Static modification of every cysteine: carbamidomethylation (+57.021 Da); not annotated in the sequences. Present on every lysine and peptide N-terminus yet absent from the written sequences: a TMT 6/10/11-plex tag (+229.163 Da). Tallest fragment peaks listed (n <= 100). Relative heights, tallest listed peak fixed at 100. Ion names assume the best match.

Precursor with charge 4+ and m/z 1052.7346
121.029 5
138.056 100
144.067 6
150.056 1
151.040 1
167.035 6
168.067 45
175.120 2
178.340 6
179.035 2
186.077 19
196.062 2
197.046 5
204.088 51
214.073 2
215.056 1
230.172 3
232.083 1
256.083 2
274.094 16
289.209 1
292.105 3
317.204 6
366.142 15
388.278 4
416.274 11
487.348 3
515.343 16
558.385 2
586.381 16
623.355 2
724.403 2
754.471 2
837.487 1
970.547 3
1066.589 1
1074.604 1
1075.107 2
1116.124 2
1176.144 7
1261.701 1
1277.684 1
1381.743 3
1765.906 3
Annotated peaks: HexNAc fragment (138.056) | HexNAc fragment (144.067) | HexNAc-2H2O (168.067) | y1 (175.120) | HexNAc-H2O (186.077) | HexNAc (204.088) | cleaved tag (230.172) | NeuAc-H2O (274.094) | a1 (289.209) | NeuAc (292.105) | b1 (317.204) | HexHexNAc (366.142) | a2 (388.278) | b2 (416.274) | a3 (487.348) | b3 (515.343) | a4 (558.385) | b4 (586.381) | y5 (623.355) | y6 (724.403) | b6 (754.471) | y7 (837.487) | b8 (970.547) | b10-H2O (1066.589) | Y0^2 (1074.604) | Y0^2 M+1 (1075.107) | Y1^2 (1176.144) | Y2^2 (1277.684)
Rank 1: SVVAPATDGGLNLTSTFLR plus an N-glycan near 2060 Da; its composition is open
Posterior probability: 90%
Observed mass: 4206.909 Da

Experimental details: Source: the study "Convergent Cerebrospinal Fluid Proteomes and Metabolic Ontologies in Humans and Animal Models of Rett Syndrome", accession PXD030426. Species in the dataset: Homo sapiens and Rattus norvegicus. The peptides result from digestion with trypsin. The peptide ions were fragmented by HCD; the mass spectrometer was Orbitrap Fusion Lumos.